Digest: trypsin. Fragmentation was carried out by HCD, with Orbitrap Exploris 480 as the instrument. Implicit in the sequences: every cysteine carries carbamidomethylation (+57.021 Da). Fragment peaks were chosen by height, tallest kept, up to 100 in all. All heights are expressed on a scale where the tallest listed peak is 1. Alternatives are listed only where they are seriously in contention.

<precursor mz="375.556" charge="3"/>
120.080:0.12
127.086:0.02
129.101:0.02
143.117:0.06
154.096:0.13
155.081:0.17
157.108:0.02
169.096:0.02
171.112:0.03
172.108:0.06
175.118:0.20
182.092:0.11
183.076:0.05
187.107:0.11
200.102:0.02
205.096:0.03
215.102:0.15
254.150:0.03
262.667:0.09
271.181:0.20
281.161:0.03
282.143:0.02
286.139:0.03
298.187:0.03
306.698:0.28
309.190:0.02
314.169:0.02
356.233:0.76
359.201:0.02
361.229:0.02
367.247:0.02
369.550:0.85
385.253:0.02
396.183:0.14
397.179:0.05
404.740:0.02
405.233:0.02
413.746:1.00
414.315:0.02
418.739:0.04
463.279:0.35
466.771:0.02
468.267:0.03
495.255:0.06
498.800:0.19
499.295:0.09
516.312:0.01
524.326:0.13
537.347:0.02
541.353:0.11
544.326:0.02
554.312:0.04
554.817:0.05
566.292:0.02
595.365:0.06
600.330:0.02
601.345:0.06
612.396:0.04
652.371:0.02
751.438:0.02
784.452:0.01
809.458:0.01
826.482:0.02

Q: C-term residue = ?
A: R, arginine.

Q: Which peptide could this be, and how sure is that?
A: QAVDVAPLRR (prob. 99%)

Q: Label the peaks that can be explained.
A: 175.118 y1 +R | 541.353 y4 +PLR | 271.181 y4++ | 612.396 y5 +A | 306.698 y5++ | 356.233 y6++ +V | 826.482 y7 +D | 413.746 y7++ | 463.279 y8++ +V | 309.190 y8+++ | 498.800 y9++ +A | 200.102 b2 +QA | 157.108 y1-H2O | 524.326 y4-NH3 | 262.667 y4-NH3++ | 595.365 y5-NH3 | 298.187 y5-NH3++ | 809.458 y7-NH3 | 404.740 y7-H2O++ | 405.233 y7-NH3++ | 182.092 b2-H2O | 183.076 b2-NH3 | 281.161 b3-H2O | 282.143 b3-NH3 | 396.183 b4-H2O | 495.255 b5-H2O | 566.292 b6-H2O | 466.771 b9-H2O++ | 172.108 a2 | 369.550 prec-H2O+++ | 143.117 int. AV-CO | 169.096 int. AP | 171.112 int. AV | 187.107 int. VD-CO | 215.102 int. VD | 286.139 int. AVD | 314.169 int. VDV